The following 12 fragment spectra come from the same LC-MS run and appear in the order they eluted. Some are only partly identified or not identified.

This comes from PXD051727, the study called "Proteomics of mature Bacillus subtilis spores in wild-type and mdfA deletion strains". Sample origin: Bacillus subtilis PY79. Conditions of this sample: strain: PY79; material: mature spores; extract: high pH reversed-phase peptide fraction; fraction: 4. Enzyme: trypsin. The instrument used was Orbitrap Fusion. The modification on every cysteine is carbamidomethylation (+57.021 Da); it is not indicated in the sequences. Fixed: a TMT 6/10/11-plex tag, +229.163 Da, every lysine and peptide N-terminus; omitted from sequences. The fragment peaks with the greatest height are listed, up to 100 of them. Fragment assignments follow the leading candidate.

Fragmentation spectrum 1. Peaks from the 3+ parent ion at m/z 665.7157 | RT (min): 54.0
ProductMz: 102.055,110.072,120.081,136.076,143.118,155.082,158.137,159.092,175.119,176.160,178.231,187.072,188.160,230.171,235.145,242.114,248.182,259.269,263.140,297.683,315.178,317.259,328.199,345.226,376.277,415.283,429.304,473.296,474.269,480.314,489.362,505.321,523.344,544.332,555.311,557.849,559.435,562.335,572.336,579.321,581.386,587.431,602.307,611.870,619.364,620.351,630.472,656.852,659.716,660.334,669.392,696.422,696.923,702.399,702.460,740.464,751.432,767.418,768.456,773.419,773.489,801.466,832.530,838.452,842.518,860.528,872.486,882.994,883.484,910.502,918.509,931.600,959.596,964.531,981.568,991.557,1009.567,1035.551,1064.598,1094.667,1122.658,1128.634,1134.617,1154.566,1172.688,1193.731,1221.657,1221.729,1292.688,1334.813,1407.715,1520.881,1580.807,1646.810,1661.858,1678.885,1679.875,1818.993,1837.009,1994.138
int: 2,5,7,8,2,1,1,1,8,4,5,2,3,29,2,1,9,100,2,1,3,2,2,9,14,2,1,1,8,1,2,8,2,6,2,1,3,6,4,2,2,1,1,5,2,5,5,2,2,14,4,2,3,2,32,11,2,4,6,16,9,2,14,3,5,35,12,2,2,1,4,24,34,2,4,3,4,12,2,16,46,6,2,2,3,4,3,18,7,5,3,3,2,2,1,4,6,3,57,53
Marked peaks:
* 102.055 = imm E
* 136.076 = imm Y
* 175.119 = y1
* 230.171 = whole tag
* 328.199 = y3-17
* 345.226 = y3
* 474.269 = y4
* 559.435 = a1
* 587.431 = b1
* 660.334 = y6
* 696.422 = b9^2
* 696.923 = b9^2 iso1
* 702.460 = b2
* 773.419 = y7
* 773.489 = b3
* 832.530 = a4
* 842.518 = b4-18
* 860.528 = b4
* 872.486 = y8
* 931.600 = a5
* 959.596 = b5
* 1035.551 = y9
* 1094.667 = a6
* 1122.658 = b6
* 1134.617 = y10
* 1193.731 = a7
* 1221.657 = y11
* 1221.729 = b7
* 1292.688 = y12
* 1334.813 = b8
* 1407.715 = y13
* 1520.881 = b10
* 1994.138 = precursor
Rank 1: KDASVYVIGEEGIR at M+1
P(correct): 99%
Molecular formula: C83[13C]8H150N20[15N]2O27
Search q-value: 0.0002
Protein: 5'-nucleotidase YutF (yutF, O32125)
Species: Bacillus subtilis

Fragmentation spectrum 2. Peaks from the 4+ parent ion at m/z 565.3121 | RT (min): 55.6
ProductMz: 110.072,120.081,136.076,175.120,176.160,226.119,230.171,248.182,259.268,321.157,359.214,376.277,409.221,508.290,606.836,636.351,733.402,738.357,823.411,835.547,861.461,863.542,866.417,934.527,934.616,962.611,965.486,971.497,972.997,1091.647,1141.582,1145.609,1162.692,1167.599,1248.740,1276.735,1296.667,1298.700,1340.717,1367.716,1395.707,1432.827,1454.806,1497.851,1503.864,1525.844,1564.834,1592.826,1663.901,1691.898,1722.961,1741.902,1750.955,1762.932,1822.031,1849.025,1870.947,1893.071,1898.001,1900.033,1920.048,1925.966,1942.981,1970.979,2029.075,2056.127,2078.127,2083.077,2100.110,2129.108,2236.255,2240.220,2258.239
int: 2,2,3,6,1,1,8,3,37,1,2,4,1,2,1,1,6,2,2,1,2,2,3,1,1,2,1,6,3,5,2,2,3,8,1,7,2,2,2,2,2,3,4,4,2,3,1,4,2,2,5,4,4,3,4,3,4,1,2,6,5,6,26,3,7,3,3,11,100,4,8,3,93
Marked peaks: -
Rank 1: not identified

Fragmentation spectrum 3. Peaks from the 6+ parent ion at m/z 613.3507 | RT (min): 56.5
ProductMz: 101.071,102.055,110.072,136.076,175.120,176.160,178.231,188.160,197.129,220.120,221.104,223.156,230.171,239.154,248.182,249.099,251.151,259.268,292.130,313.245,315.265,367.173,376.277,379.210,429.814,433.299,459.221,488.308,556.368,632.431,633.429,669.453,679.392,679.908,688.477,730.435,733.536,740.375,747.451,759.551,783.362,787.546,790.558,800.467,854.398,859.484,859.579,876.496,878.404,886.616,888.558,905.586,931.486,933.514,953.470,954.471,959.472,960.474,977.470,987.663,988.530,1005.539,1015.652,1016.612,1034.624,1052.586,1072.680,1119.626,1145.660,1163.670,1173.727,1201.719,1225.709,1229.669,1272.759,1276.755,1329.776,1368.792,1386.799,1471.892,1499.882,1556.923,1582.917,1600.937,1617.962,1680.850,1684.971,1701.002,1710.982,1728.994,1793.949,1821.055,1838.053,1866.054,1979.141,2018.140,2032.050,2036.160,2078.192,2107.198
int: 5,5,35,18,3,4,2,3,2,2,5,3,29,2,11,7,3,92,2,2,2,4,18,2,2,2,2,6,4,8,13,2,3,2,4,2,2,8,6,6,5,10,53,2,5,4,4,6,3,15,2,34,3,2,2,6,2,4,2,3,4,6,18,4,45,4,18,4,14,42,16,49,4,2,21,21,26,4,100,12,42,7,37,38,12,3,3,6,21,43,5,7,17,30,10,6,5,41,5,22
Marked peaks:
* 101.071 = imm Q
* 102.055 = imm E
* 110.072 = imm H
* 136.076 = imm Y
* 223.156 = HI-28 internal
* 230.171 = whole tag
* 251.151 = HI internal
* 292.130 = YQ internal
* 367.173 = TQH internal
* 376.277 = y1
* 379.210 = QHI internal
* 679.392 = b16^3
* 688.477 = b2
* 733.536 = y2
* 759.551 = a3
* 787.546 = b3
* 790.558 = y3
* 886.616 = b4
* 888.558 = y4-17
* 905.586 = y4
* 987.663 = a5
* 1015.652 = b5
* 1016.612 = y5-18
* 1034.624 = y5
* 1072.680 = b6
* 1145.660 = y6-18
* 1163.670 = y6
* 1173.727 = a7
* 1201.719 = b7
* 1272.759 = b8
* 1276.755 = y7
* 1329.776 = b9
* 1368.792 = b10-18
* 1386.799 = b10
* 1471.892 = a11
* 1499.882 = b11
* 1582.917 = b12-18
* 1600.937 = b12
* 1701.002 = a13
* 1710.982 = b13-18
* 1728.994 = b13
* 1838.053 = a14
* 1866.054 = b14
* 1979.141 = b15
* 2018.140 = b16-18
* 2036.160 = b16
* 2107.198 = b17
Rank 1: TKVVEGEAGGITQHIGAYQIEEN[Deamidated]GKK at M+1
P(correct): 90%
Molecular formula: C151[13C]16H273N37[15N]4O50
Protein: Translation initiation factor IF-2 (infB, P17889)
Species: Bacillus subtilis

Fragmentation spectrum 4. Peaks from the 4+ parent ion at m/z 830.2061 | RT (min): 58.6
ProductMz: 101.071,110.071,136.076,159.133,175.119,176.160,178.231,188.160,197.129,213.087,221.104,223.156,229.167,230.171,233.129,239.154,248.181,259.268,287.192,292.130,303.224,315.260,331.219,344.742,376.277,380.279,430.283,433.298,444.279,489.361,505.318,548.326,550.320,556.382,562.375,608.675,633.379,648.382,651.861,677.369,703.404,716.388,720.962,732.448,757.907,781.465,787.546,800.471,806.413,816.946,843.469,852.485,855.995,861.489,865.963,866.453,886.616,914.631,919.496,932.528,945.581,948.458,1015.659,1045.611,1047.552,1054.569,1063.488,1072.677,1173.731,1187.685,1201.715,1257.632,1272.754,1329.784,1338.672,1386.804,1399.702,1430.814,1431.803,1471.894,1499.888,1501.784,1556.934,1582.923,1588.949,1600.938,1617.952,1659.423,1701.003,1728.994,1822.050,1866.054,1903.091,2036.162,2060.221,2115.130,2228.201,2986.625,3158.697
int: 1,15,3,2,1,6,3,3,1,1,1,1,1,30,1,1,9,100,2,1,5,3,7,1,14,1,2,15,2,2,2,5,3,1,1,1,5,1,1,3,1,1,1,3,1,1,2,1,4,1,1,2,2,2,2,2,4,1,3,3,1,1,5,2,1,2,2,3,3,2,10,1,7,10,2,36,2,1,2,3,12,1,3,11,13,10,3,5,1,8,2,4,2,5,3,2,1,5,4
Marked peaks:
* 101.071 = imm Q
* 110.071 = imm H
* 136.076 = imm Y
* 230.171 = whole tag
* 292.130 = YQ internal
* 303.224 = a1
* 331.219 = b1
* 344.742 = b2^2
* 376.277 = y1
* 433.298 = y2
* 548.326 = y3
* 677.369 = y4
* 787.546 = b3
* 806.413 = y5
* 855.995 = b13-18^2
* 886.616 = b4
* 919.496 = y6
* 1015.659 = b5
* 1047.552 = y7
* 1072.677 = b6
* 1173.731 = a7
* 1201.715 = b7
* 1272.754 = b8
* 1329.784 = b9
* 1338.672 = y10
* 1386.804 = b10
* 1471.894 = a11
* 1499.888 = b11
* 1582.923 = b12-18
* 1600.938 = b12
* 1701.003 = a13
* 1728.994 = b13
* 1866.054 = b14
* 2036.162 = b16
Rank 1: TKVVEGEAGGITQHIGAYQIEEN[Deamidated]GK at M+1
P(correct): 90%
Molecular formula: C137[13C]12H241N34[15N]3O47
Protein: Translation initiation factor IF-2 (infB, P17889)
Species: Bacillus subtilis

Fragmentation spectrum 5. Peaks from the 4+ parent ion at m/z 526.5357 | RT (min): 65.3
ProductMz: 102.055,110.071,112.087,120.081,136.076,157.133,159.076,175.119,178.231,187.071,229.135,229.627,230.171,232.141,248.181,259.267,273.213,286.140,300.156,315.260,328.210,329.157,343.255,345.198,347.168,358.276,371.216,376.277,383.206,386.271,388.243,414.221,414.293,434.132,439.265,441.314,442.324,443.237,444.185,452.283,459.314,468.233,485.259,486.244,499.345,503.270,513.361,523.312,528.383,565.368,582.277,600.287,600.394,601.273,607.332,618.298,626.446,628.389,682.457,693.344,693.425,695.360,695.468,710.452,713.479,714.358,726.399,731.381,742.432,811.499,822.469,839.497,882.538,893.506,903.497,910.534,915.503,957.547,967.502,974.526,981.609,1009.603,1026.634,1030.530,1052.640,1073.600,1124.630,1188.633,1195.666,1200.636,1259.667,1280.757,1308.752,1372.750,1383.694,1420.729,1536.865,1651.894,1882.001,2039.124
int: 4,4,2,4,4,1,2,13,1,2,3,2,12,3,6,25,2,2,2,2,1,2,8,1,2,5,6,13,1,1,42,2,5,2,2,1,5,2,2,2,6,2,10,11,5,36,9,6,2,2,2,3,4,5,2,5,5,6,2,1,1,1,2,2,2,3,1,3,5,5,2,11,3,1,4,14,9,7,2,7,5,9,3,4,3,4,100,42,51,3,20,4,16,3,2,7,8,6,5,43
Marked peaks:
* 102.055 = imm E
* 112.087 = imm R-17
* 175.119 = y1
* 230.171 = whole tag
* 286.140 = AVD internal
* 300.156 = EAV internal
* 329.157 = N[Deamidated]GR internal
* 358.276 = a1
* 371.216 = y3-17
* 386.271 = b1
* 388.243 = y3
* 414.221 = y7-17^2
* 444.185 = DN[Deamidated]GR internal
* 485.259 = y4-18
* 486.244 = y4-17
* 503.270 = y4
* 600.287 = y5-18
* 601.273 = y5-17
* 618.298 = y5
* 710.452 = b4-64
* 714.358 = y6-17
* 731.381 = y6
* 839.497 = b5-64
* 903.497 = b5
* 910.534 = b6-64
* 915.503 = y8
* 974.526 = b6
* 1009.603 = b7-64
* 1030.530 = y9
* 1073.600 = b7
* 1124.630 = b8-64
* 1188.633 = b8
* 1195.666 = b9-64
* 1200.636 = y11
* 1259.667 = b9
* 1308.752 = b10-64
* 1372.750 = b10
* 1536.865 = b12-64
* 1651.894 = b13-64
Rank 1: RM[Oxidation]LQEAVDALIDN[Deamidated]GRR
P(correct): 99%
Molecular formula: C84[13C]4H152N27[15N]O29S
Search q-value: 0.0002
Protein: DNA-directed RNA polymerase subunit beta' (rpoC, P37871)
Species: Bacillus subtilis

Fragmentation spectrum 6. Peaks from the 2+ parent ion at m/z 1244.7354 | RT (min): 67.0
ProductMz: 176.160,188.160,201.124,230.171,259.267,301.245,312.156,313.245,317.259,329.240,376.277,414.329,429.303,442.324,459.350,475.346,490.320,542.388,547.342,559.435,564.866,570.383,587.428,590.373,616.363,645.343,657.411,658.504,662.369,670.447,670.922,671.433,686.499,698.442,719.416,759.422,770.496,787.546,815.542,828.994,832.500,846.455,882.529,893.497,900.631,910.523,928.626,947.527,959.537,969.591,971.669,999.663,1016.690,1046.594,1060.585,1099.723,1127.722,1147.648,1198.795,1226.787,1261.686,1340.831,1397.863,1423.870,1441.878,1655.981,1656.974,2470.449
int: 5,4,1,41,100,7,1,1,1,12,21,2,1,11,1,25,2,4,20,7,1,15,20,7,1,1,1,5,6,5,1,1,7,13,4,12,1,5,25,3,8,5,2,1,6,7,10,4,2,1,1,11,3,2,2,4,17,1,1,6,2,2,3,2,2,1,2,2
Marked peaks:
* 230.171 = whole tag
* 376.277 = y1
* 475.346 = y2
* 559.435 = a1
* 587.428 = b1
* 590.373 = y3
* 658.504 = a2
* 670.922 = b8^2
* 686.499 = b2
* 719.416 = y4
* 787.546 = a3
* 815.542 = b3
* 832.500 = y5
* 900.631 = a4
* 928.626 = b4
* 947.527 = y6
* 971.669 = a5
* 999.663 = b5
* 1046.594 = y7
* 1099.723 = a6
* 1127.722 = b6
* 1147.648 = y8
* 1198.795 = a7
* 1226.787 = b7
* 1261.686 = y9
* 1340.831 = b8
* 1423.870 = b9-18
* 1441.878 = b9
* 1655.981 = b11
* 1656.974 = b11 iso1
Rank 1: KVEIAQVNTVDIEDVK at M+1
P(correct): 99%
Molecular formula: C102[13C]12H194N23[15N]3O34
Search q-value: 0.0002
Protein: Manganese-dependent inorganic pyrophosphatase (ppaC, P37487)
Species: Bacillus subtilis

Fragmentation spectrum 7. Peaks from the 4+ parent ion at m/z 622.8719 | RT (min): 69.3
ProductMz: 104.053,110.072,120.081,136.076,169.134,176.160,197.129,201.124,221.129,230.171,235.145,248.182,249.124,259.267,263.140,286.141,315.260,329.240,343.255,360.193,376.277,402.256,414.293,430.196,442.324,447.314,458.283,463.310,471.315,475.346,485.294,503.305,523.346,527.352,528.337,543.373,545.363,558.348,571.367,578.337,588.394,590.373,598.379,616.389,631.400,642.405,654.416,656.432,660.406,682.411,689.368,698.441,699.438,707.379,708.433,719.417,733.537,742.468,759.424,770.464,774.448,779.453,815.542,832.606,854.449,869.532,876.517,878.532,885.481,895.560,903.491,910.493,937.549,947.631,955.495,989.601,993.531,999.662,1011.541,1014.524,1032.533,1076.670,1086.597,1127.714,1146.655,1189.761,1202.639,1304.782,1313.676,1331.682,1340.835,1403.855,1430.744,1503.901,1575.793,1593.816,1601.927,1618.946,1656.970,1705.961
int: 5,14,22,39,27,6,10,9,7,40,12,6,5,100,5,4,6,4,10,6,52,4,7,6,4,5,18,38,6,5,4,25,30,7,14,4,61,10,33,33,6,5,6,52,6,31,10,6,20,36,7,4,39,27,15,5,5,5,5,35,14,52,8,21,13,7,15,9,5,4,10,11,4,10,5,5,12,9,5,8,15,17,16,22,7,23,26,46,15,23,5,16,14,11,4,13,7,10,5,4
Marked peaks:
* 230.171 = whole tag
* 329.240 = b1
* 376.277 = y1
* 430.196 = NTVD internal
* 458.283 = b2
* 543.373 = a3
* 571.367 = b3
* 642.405 = b4
* 733.537 = y2
* 742.468 = a5
* 770.464 = b5
* 832.606 = y3
* 869.532 = b6
* 947.631 = y4
* 1076.670 = y5
* 1189.761 = y6
* 1304.782 = y7
* 1403.855 = y8
* 1601.927 = y10-17
* 1618.946 = y10
Rank 1: VEIAQVNTVDIEDVKK at M+1
P(correct): 98%
Molecular formula: C102[13C]12H194N23[15N]3O34
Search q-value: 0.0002
Protein: Manganese-dependent inorganic pyrophosphatase (ppaC, P37487)
Species: Bacillus subtilis

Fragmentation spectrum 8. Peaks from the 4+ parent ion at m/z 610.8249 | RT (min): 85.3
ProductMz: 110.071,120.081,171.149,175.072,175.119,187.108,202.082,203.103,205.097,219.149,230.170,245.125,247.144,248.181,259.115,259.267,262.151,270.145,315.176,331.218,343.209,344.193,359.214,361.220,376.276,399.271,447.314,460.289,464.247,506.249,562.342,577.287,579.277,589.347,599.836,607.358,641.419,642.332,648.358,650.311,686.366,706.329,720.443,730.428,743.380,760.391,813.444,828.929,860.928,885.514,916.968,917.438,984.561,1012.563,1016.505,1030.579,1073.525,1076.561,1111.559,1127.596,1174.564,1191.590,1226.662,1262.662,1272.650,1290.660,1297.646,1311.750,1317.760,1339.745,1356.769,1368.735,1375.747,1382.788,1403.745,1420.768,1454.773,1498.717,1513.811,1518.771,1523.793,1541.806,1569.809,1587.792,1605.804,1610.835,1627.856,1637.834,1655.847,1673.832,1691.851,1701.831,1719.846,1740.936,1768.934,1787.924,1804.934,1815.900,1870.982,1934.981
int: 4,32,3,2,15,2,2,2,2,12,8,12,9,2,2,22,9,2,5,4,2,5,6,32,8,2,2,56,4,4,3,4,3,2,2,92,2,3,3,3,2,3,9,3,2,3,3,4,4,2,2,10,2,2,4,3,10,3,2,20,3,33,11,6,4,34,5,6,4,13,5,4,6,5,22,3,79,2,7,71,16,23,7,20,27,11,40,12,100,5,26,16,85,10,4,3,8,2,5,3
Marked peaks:
* 120.081 = imm F
* 175.119 = y1
* 187.108 = VS internal
* 202.082 = SN internal
* 219.149 = FV-28 internal
* 230.170 = whole tag
* 245.125 = y2-17
* 247.144 = FV internal
* 262.151 = y2
* 331.218 = a1
* 343.209 = y3-18
* 344.193 = y3-17
* 359.214 = b1
* 361.220 = y3
* 460.289 = y4
* 506.249 = b2
* 577.287 = b3
* 589.347 = y5-18
* 607.358 = y5
* 642.332 = b4-64
* 706.329 = b4
* 720.443 = y6
* 743.380 = b5-64
* 916.968 = b14^2
* 1012.563 = b7-64
* 1076.561 = b7
* 1127.596 = b8-64
* 1174.564 = b8-17
* 1191.590 = b8
* 1226.662 = b9-64
* 1262.662 = a9
* 1272.650 = b9-18
* 1290.660 = b9
* 1339.745 = b10-64
* 1375.747 = a10
* 1403.745 = b10
* 1454.773 = b11-64
* 1518.771 = b11
* 1541.806 = b12-64
* 1587.792 = b12-18
* 1605.804 = b12
* 1655.847 = b13-64
* 1691.851 = a13
* 1701.831 = b13-18
* 1719.846 = b13
* 1768.934 = b14-64
* 1815.900 = b14-17
Rank 1: EM[Oxidation]AETLRDVIDSNIFVVSR at M+1
P(correct): 99%
Molecular formula: C102[13C]4H176N27[15N]O35S
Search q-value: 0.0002
Protein: Global transcriptional regulator CodY (codY, P39779)
Species: Bacillus subtilis

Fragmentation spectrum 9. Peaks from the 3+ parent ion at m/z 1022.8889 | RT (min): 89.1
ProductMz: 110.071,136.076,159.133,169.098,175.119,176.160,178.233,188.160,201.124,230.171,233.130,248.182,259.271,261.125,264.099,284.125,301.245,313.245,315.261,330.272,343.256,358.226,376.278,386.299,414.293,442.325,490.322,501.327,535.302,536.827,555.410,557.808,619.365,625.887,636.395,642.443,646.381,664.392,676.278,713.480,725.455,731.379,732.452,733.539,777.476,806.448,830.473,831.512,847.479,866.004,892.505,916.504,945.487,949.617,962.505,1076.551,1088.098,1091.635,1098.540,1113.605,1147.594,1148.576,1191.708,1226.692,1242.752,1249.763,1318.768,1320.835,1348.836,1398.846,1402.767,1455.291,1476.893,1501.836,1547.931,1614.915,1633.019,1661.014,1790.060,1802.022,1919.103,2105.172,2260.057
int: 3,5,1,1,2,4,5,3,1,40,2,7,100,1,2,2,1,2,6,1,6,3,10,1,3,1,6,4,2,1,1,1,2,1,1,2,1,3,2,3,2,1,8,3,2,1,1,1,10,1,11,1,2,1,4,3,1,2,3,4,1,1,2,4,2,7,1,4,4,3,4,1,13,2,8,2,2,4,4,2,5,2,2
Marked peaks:
* 136.076 = imm Y
* 230.171 = whole tag
* 315.261 = a1
* 343.256 = b1
* 376.278 = y1
* 386.299 = a2
* 414.293 = b2
* 490.322 = y2
* 501.327 = b3
* 619.365 = y3
* 636.395 = a4
* 646.381 = b4-18
* 664.392 = b4
* 732.452 = y4
* 777.476 = b5
* 847.479 = y5
* 892.505 = b6
* 945.487 = y6-17
* 962.505 = y6
* 1076.551 = y7
* 1147.594 = y8
* 1249.763 = b7
* 1320.835 = a8
* 1348.836 = b8
* 1476.893 = b9
* 1547.931 = b10
* 1633.019 = a11
* 1661.014 = b11
* 1790.060 = b12
* 1919.103 = b13
Rank 1: LASYLDKVQALEEANN[Deamidated]DLENK at M+1
P(correct): 45%
Alternative assignments: LASYLDKVQALEEAN[Deamidated]N[Deamidated]DLENK (confidence 35%)
The extra dalton could be deamidation or an isotope peak.

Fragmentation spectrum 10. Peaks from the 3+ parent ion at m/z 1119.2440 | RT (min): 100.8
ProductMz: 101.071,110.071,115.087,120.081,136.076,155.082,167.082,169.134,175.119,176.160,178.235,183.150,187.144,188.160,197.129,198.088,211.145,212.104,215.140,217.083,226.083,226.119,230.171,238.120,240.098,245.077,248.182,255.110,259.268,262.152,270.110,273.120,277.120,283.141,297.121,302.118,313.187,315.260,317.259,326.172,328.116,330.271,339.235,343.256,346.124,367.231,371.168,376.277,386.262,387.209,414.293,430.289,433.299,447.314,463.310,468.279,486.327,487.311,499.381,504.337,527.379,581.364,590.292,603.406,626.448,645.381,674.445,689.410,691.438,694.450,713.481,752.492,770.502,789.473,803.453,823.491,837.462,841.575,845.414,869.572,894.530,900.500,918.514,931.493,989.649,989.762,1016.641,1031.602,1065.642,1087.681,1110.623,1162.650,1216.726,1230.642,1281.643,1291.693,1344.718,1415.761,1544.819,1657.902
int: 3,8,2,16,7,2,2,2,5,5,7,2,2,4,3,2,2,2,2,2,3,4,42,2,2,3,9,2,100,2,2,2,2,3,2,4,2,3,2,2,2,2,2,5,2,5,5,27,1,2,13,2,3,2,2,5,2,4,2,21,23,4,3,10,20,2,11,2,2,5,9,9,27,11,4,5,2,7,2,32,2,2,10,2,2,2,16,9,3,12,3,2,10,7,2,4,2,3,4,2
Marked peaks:
* 101.071 = imm Q
* 120.081 = imm F
* 217.083 = ES internal
* 230.171 = whole tag
* 245.077 = DE internal
* 255.110 = SGQ-18 internal
* 273.120 = SGQ internal
* 315.260 = a1
* 328.116 = TDE-18 internal
* 343.256 = b1
* 346.124 = TDE internal
* 371.168 = GQNA internal
* 376.277 = y1
* 414.293 = b2
* 486.327 = y2-18
* 487.311 = y2-17
* 499.381 = a3
* 504.337 = y2
* 527.379 = b3
* 603.406 = y3
* 626.448 = b4
* 674.445 = y4
* 713.481 = b5
* 752.492 = b6-18
* 770.502 = b6
* 789.473 = y5
* 841.575 = a7
* 869.572 = b7
* 900.500 = y6-18
* 918.514 = y6
* 1016.641 = b8
* 1031.602 = y7
* 1087.681 = b9
* 1162.650 = y8
* 1216.726 = b10
* 1291.693 = y9
Rank 1: LALVSGVFAESGQNASSTDEMLEDAVQK at M+1
P(correct): 98%
Molecular formula: C138[13C]8H238N34[15N]2O51S
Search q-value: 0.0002
Protein: Pyruvate kinase (pyk, P80885)
Species: Bacillus subtilis

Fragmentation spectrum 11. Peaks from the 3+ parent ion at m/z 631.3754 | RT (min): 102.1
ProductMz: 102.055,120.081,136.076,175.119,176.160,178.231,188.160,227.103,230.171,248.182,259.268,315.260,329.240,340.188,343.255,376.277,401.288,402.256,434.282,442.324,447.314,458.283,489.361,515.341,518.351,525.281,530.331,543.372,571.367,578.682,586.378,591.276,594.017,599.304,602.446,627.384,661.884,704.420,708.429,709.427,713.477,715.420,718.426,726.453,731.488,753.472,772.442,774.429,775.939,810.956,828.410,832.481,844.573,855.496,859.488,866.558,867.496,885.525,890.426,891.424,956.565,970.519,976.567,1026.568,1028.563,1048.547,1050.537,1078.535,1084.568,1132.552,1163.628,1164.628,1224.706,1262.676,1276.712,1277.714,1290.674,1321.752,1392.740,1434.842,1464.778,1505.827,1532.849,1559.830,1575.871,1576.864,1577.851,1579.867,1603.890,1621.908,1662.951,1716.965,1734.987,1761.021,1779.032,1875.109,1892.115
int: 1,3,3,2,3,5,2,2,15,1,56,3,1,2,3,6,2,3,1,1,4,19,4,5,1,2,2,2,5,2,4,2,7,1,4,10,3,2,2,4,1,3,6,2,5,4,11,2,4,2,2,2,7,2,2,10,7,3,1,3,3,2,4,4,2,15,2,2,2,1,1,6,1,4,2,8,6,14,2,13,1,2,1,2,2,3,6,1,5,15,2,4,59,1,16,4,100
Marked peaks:
* 102.055 = imm E
* 230.171 = whole tag
* 315.260 = a1
* 343.255 = b1
* 458.283 = b2
* 489.361 = y2
* 543.372 = a3
* 571.367 = b3
* 602.446 = y3
* 713.477 = y4-18
* 731.488 = y4
* 844.573 = y5
* 1048.547 = b8
* 1224.706 = y9
* 1262.676 = a10
* 1290.674 = b10
* 1321.752 = y10
* 1434.842 = y11
* 1532.849 = y12-17
* 1761.021 = b12
* 1892.115 = precursor
Rank 1: LDLPSGVDIEIKL, carrying a sodium ion in place of a proton (+21.982 Da) at an undetermined site
P(correct): 90%
Protein: Small ribosomal subunit protein uS10 (rpsJ, P21471)
Species: Bacillus subtilis

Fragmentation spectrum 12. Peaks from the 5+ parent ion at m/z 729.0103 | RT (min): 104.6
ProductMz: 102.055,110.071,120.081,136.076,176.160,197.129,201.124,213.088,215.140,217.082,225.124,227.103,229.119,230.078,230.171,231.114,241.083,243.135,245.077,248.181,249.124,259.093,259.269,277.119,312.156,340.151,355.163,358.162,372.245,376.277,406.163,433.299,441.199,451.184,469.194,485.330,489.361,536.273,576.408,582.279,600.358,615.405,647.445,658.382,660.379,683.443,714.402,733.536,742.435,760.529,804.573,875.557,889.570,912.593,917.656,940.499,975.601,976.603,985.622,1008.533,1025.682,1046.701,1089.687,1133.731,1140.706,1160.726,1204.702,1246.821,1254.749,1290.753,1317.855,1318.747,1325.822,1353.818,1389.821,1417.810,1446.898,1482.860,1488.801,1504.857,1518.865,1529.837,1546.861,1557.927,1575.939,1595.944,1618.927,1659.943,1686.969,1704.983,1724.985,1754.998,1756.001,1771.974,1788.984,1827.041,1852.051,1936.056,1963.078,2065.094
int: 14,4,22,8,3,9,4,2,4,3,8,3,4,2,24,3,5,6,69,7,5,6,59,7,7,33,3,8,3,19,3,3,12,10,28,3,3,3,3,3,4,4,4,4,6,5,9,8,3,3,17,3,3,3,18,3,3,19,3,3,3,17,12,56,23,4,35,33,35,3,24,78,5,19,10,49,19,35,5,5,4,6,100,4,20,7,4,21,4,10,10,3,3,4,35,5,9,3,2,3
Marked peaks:
* 102.055 = imm E
* 120.081 = imm F
* 201.124 = LS internal
* 215.140 = LE-28 internal
* 217.082 = SE internal
* 225.124 = LE-18 internal
* 229.119 = LD internal
* 230.078 = DN internal
* 230.171 = whole tag
* 241.083 = EE-18 internal
* 243.135 = LE internal
* 249.124 = EF-28 internal
* 259.093 = EE internal
* 277.119 = EF internal
* 340.151 = ELD-18 internal
* 358.162 = ELD internal
* 376.277 = y1
* 406.163 = EFE internal
* 615.405 = y7-17^2
* 733.536 = y2
* 804.573 = y3
* 912.593 = b4-64
* 917.656 = y4
* 1025.682 = b5-64
* 1046.701 = y5
* 1133.731 = y6
* 1140.706 = b6-64
* 1204.702 = b6
* 1246.821 = y7
* 1254.749 = b7-64
* 1290.753 = a7
* 1317.855 = y8
* 1318.747 = b7
* 1353.818 = b8-64
* 1389.821 = a8
* 1417.810 = b8
* 1446.898 = y9
* 1482.860 = b9-64
* 1518.865 = a9
* 1529.837 = b9-17
* 1546.861 = b9
* 1557.927 = y10-18
* 1575.939 = y10
* 1595.944 = b10-64
* 1659.943 = b10
* 1686.969 = y11-18
* 1704.983 = y11
* 1724.985 = b11-64
* 1771.974 = b11-17
* 1788.984 = b11
* 1852.051 = y12
* 1936.056 = b12
* 1963.078 = y13-18
* 2065.094 = b13
Rank 1: KM[Oxidation]LELDNVELEFEEEALSEIAKK at M+1
P(correct): 99%
Molecular formula: C151[13C]16H275N31[15N]4O51S
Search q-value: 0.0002
Protein: ATP-dependent Clp protease ATP-binding subunit ClpX (clpX, P50866)
Species: Bacillus subtilis